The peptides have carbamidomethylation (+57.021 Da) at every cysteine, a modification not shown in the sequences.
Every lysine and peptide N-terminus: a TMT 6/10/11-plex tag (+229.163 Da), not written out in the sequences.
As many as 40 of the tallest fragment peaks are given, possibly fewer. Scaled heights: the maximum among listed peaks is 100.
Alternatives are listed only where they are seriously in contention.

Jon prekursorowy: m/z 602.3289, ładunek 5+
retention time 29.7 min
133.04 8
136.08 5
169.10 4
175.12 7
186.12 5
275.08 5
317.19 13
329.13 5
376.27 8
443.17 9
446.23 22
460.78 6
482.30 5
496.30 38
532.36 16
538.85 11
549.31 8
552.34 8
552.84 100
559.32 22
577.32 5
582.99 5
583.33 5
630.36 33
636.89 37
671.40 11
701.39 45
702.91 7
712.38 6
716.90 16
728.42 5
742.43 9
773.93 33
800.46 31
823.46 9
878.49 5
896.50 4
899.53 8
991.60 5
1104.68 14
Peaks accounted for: 175.12 (y_1); 317.19 (y_3); 446.23 (y_4); 559.32 (y_5); 630.36 (y_6); 701.39 (y_7); 800.46 (y_8); 899.53 (y_9); 460.78 (b_4++); 991.60 (b_5); 496.30 (b_5++); 1104.68 (b_6); 552.84 (b_6++); 636.89 (b_8++); 716.90 (b_9++); 773.93 (b_10++); 823.46 (b_11++); 169.10 (int PA); 275.08 (int CN); 329.13 (int PAC); 443.17 (int PACN); 133.04 (immonium C(cam))
Candidate sequences:
#1 EKGFAIPACNVTSSSTVVAALEAAR (prob. 99%)
Modifications: only the fixed ones
Elemental formula: C125[13C]8H221N33[15N]2O41S
Mass error: -4.4 ppm
Explained intensity: 79%
Cleavages seen: 15 of 24
From protein: Fructose-bisphosphate aldolase (CTHT_0050360, G0SD09)
Location: 28-52
Protein's organism: Chaetomium thermophilum
Order not shown by the fragments: E1-F4, P7-A8, T12-T16

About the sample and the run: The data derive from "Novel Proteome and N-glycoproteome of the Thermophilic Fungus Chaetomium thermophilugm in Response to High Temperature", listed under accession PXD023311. Species of origin: Thermochaetoides thermophila. Sample conditions: strain: CGMCC 3.17990; material: mycelium; medium: CCM medium; time: 3 days growth; temperature: 30, 50 and 55 °C mixed in one TMT set; fraction: 15. Protease used: trypsin. Data were collected with HCD fragmentation on Q Exactive Plus.